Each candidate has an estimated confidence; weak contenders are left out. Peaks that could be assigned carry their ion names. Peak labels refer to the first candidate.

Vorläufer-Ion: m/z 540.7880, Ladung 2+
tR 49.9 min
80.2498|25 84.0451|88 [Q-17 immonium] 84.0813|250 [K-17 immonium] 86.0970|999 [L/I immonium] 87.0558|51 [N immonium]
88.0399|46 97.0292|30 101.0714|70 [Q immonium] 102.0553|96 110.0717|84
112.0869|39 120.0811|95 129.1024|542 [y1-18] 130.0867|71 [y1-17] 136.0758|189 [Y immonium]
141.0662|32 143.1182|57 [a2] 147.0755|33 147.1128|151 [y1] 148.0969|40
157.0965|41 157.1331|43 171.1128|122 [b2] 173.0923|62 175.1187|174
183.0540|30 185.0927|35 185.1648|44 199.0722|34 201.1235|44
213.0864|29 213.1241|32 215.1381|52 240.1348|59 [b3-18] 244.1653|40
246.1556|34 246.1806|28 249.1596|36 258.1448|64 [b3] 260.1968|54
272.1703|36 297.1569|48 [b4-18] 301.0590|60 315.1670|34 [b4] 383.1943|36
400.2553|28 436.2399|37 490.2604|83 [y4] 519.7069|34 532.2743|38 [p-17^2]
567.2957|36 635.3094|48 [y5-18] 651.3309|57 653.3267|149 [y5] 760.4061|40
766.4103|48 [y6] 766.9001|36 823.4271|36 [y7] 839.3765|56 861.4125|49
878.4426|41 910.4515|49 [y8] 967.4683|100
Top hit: LGSGLYTNQK (very strong)
Calculated monoisotopic mass: 1079.5611 Da
Mass error: +0.3 ppm
Explained intensity: 62%
Bonds covered: 6 of 9
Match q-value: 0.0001

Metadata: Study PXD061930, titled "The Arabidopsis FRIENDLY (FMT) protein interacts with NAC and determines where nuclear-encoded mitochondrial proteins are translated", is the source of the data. Sample: Arabidopsis thaliana. Conditions of this sample: material: seedlings; time: 8 days growth, 6 h biotin labelling; medium: liquid medium; extract: streptavidin-purified biotinylated proteins, on-bead trypsin digest. The peptides come from proteins digested with trypsin. Spectra were acquired on Q Exactive Plus.